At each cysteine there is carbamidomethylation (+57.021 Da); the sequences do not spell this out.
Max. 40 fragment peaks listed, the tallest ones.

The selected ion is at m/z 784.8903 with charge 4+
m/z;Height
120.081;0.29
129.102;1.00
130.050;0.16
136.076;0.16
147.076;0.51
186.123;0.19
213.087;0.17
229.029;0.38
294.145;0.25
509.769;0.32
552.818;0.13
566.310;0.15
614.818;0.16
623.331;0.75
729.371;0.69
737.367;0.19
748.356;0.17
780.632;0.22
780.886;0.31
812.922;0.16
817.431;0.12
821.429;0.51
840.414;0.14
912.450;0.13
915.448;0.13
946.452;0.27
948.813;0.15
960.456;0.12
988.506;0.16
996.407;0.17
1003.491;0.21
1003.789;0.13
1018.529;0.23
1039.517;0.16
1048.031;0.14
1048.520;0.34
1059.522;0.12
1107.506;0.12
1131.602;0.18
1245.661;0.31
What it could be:
* KEQERLAYINPDLALEEKNKGNECFQ	0.90
Modifications: only the fixed ones | Elemental formula: C135H214N38O46S | Calculated monoisotopic mass: 3135.5295 Da | Error: +0.8 ppm | Backbone bonds with an ion: 10 of 25
Peak annotations:
m/z 120.08: immonium F
m/z 130.05: y1-NH3
m/z 136.08: immonium Y
m/z 147.08: y1
m/z 186.12: int. KG
m/z 213.09: int. PD
m/z 294.15: y2
m/z 509.77: b8++
m/z 566.31: b9++
m/z 614.82: b10-NH3++
m/z 623.33: b10++
m/z 729.37: b12++
m/z 748.36: y12++
m/z 780.63: parent-NH3++++
m/z 780.89: parent-NH3++++ isotope
m/z 812.92: b14-NH3++
m/z 821.43: b14++
m/z 840.41: y14++
m/z 946.45: y16++
m/z 960.46: y24+++
m/z 996.41: y8
m/z 1003.49: y25+++
m/z 1018.53: b8
m/z 1107.51: y9-NH3
m/z 1131.60: b9
m/z 1245.66: b10

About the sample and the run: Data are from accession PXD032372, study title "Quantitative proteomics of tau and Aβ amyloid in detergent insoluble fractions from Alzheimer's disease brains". Source organism: Homo sapiens. Conditions of this sample: material: frontal cortex; clinical group: Alzheimer's disease. Protease: Lys-N. The instrument was Orbitrap Eclipse, and the fragmentation method was HCD.